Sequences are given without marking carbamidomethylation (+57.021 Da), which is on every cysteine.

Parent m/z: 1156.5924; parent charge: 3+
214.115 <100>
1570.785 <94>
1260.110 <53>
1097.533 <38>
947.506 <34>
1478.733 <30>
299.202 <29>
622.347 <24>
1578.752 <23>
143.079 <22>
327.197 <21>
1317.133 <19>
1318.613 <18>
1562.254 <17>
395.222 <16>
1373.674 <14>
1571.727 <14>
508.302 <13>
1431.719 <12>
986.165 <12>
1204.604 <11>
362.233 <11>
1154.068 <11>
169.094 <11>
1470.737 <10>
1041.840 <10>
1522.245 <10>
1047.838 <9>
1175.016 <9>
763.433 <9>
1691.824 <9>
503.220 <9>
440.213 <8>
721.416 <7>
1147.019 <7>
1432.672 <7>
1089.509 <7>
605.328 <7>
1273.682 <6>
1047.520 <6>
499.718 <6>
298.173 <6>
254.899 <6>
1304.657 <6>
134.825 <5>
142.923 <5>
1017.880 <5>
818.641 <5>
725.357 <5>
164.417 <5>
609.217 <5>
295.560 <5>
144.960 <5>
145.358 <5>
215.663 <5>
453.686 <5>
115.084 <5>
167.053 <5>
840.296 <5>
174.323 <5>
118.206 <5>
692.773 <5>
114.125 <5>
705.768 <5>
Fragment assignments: 115.084 -> a2 | 143.079 -> b2 | 214.115 -> b3 | 298.173 -> internal LPS | 299.202 -> a4 | 327.197 -> b4 | 362.233 -> y3 | 395.222 -> internal LPSP | 503.220 -> internal PYNQ | 508.302 -> internal PSPIL | 622.347 -> internal PSPILN | 721.416 -> b8 | 1097.533 -> y18^2 | 1154.068 -> y19^2 | 1260.110 -> y21^2 | 1273.682 -> b13 | 1317.133 -> y22^2 | 1318.613 -> y11 | 1373.674 -> y23^2 | 1431.719 -> y12 | 1478.733 -> y25^2 | 1522.245 -> y26^2 | 1562.254 -> y27-NH3^2 | 1570.785 -> y27^2 | 1578.752 -> y13
Shortlist:
1. AAALPSPILNPDIPYNQLFINNEWQDAVSKK via the M+1 peak [90%]
Modified residues: none
Elemental formula: C159H244N40O47
Share of listed intensity explained: 67%
Bonds covered: 14 of 30
From protein: Aldehyde dehydrogenase X, mitochondrial (ALDH1B1, P30837)
Position in protein: 22-52
Organism: Homo sapiens

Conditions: Sample species: Homo sapiens. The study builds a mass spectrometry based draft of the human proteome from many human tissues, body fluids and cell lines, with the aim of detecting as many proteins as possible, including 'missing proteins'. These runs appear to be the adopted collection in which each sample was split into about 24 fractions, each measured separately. The fragments were produced by HCD.